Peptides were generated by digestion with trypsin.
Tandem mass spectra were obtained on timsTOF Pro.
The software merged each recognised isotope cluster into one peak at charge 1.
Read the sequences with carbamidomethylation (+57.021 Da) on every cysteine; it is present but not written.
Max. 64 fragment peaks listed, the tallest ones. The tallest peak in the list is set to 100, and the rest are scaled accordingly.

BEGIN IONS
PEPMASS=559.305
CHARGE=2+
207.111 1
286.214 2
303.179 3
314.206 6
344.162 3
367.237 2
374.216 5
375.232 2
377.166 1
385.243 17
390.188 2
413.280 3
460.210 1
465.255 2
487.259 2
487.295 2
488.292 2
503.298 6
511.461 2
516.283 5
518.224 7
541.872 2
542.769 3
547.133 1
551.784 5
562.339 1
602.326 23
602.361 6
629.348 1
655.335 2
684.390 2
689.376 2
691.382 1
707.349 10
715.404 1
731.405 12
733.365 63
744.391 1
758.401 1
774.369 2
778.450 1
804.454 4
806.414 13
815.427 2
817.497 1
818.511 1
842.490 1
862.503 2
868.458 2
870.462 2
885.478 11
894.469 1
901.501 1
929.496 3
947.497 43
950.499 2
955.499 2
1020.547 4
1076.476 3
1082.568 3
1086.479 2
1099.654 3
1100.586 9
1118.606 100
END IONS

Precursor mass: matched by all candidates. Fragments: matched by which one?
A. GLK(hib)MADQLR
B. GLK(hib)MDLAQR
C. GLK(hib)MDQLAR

The answer is B, GLK(hib)MDLAQR. b and y ion matches: 5 for A, 10 for B and 6 for C.

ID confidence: 90%
Ions assigned: 733.365 (y6); 947.497 (y7); 602.326 (y5); 385.243 (b3); 374.216 (y3); 516.283 (b4); 929.496 (y7-H2O); 303.179 (y2); 367.237 (b3-H2O); 465.255 (y7-H2O++); 488.292 (a4); 487.295 (y4); 815.427 (b7); 744.391 (b6)